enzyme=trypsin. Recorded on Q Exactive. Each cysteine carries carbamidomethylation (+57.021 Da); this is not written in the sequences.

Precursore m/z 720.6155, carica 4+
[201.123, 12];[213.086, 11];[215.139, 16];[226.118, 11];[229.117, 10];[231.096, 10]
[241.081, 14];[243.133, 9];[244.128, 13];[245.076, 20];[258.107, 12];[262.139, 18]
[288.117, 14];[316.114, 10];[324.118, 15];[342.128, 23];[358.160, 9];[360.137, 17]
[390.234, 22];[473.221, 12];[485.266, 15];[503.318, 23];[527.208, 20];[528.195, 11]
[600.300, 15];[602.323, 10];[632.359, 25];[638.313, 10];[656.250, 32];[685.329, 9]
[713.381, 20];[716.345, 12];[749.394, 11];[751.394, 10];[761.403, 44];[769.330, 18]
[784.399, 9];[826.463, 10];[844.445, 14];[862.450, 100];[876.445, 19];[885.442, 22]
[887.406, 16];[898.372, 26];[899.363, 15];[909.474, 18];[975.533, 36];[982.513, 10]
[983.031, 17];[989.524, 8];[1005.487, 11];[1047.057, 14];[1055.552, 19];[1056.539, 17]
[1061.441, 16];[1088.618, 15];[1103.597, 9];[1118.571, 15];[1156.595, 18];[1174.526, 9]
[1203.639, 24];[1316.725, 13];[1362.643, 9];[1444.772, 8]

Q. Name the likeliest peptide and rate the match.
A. QETADELEYLDKQLDLLTEEIKDK (99%)

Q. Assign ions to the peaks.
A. 262.139 = y2; 390.234 = y3; 503.318 = y4; 632.359 = y5; 761.403 = y6; 862.450 = y7; 975.533 = y8; 1088.618 = y9; 1203.639 = y10; 602.323 = y10²⁺; 1316.725 = y11; 1047.057 = y17²⁺; 1103.597 = y18²⁺; 258.107 = b2; 244.128 = y2-H2O; 241.081 = b2-NH3; 342.128 = b3-NH3; 527.208 = b5-H2O; 528.195 = b5-NH3; 656.250 = b6-H2O; 769.330 = b7-H2O; 898.372 = b8-H2O; 899.363 = b8-NH3; 1061.441 = b9-H2O; 1174.526 = b10-H2O; 887.406 = b15-H2O²⁺; 201.123 = internal LD-CO; 213.086 = internal ET-H2O; 215.139 = internal LT; 229.117 = internal LD; 231.096 = internal ET; 243.133 = internal EL; 245.076 = internal DE; 288.117 = internal TAD; 316.114 = internal ADE; 358.160 = internal DEL; 360.137 = internal TEE; 473.221 = internal LTEE

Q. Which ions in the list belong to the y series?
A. y2, y3, y4, y5, y6, y7, y8, y9, y10, y11, y17 and y18.